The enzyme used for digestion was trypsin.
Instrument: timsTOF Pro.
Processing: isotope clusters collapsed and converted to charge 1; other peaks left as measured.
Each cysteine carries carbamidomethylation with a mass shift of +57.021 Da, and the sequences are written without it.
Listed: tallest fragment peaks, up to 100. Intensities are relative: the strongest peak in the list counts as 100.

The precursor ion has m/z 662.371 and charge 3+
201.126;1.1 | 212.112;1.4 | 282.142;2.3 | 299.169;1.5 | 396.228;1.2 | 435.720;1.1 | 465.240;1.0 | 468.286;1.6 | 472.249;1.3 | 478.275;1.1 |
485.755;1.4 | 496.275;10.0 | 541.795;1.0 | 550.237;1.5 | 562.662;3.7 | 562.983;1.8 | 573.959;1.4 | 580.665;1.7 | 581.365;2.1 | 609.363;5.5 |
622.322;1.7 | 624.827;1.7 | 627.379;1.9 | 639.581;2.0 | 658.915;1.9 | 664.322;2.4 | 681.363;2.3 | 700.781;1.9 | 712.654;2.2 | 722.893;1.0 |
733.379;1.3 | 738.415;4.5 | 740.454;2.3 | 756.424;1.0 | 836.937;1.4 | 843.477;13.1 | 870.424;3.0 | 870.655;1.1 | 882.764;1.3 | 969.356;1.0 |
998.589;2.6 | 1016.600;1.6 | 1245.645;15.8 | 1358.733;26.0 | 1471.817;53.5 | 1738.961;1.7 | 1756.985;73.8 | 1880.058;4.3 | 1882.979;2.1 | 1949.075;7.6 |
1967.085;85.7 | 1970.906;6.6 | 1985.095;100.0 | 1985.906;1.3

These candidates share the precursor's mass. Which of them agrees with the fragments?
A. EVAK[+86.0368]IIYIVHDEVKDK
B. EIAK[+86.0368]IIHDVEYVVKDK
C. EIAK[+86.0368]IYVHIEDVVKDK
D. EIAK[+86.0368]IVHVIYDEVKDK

A: EVAK[+86.0368]IIYIVHDEVKDK. Looking at matched b and y ions, we get 12 for A, 0 for B, 1 for C and 3 for D.

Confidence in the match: very likely, 90%
Peaks accounted for:
a2+	201.126
b3-H2O+	282.142
y7++	435.720
b4-H2O+	496.275
y9++	541.795
b5-H2O+	609.363
b5+	627.379
y6+	733.379
b6+	740.454
y13++	843.477
y7+	870.424
b8-H2O+	998.589
b8+	1016.600
y10+	1245.645
y11+	1358.733
y12+	1471.817
y14-H2O+	1738.961
y14+	1756.985
p+	1985.095